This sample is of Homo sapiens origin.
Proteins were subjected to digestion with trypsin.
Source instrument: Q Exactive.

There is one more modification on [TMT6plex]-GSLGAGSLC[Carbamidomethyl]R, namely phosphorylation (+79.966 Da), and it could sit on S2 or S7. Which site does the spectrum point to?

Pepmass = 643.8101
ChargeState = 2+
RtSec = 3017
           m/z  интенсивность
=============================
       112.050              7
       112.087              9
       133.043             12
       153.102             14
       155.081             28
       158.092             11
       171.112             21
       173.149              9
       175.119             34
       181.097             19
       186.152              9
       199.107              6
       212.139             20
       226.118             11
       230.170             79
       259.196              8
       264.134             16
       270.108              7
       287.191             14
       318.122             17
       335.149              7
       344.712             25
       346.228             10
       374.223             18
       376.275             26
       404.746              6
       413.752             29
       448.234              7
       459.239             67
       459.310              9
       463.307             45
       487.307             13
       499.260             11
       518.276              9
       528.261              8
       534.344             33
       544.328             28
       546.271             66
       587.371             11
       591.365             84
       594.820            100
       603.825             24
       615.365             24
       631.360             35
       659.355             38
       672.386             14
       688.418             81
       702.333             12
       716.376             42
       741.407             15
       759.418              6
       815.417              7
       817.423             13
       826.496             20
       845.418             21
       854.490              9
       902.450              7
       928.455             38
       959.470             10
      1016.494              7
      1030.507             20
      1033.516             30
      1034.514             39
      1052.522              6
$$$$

The observation of b2 at 374.223, b4 at 544.328 and b5 at 615.365 is consistent with S7 and inconsistent with S2. So it is S7: [TMT6plex]-GSLGAGS[Phospho]LC[Carbamidomethyl]R.

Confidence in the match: 0.99
Annotated peaks: parent-H3PO4++ (594.820) | cleaved tag (230.170) | y1 (175.119) | b4 (544.328) | b5 (615.365) | b2 (374.223) | y2-NH3 (318.122) | b7-H3PO4 (741.407) | b1 (287.191) | b6 (672.386) | b3 (487.307) | y7-H3PO4 (702.333) | C(cam) immonium (133.043) | y1-NH3 (158.092) | a5 (587.371) | a2 (346.228) | a3 (459.310) | R-NH3 immonium (112.087) | b8-H3PO4 (854.490) | a1 (259.196) | y2 (335.149) | y9-H3PO4 (902.450) | y3 (448.234) | y8-H3PO4 (815.417)